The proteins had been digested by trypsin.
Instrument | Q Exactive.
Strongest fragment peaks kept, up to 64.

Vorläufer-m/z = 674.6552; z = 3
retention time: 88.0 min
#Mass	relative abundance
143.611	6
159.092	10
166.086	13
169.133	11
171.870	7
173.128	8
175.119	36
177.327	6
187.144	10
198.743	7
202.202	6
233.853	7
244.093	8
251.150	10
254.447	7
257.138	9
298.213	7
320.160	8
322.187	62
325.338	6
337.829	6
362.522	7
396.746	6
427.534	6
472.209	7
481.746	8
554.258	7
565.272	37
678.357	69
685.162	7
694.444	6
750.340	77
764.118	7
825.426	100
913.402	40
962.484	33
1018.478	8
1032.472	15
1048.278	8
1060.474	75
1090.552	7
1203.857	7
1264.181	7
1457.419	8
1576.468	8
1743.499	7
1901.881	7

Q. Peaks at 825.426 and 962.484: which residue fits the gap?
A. The difference is 137.058, which corresponds to histidine (H), residue mass 137.059.

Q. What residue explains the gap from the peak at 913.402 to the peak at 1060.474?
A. Subtraction gives 147.072, which matches the residue mass of phenylalanine (F) (147.068).

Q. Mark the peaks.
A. 175.12 (y1) | 322.19 (y2) | 565.27 (y4) | 678.36 (y5) | 825.43 (y6) | 962.48 (y7) | 481.75 (y7(2+)) | 750.34 (b6) | 913.40 (b7) | 1060.47 (b8) | 1032.47 (a8) | 244.09 (NE internal)

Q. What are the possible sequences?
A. LRDSYDYFHFLNEFR
Assignment confidence: almost certain

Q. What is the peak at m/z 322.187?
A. m/z: 322.187 | Ion: y2 | Description: the last 2 residues (FR), charge 1+

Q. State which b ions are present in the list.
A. b6, b7 and b8.

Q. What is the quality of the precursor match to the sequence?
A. The error is +0.3 ppm, given a calculated m/z of 674.6550.

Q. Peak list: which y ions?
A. y1, y2, y4, y5, y6 and y7.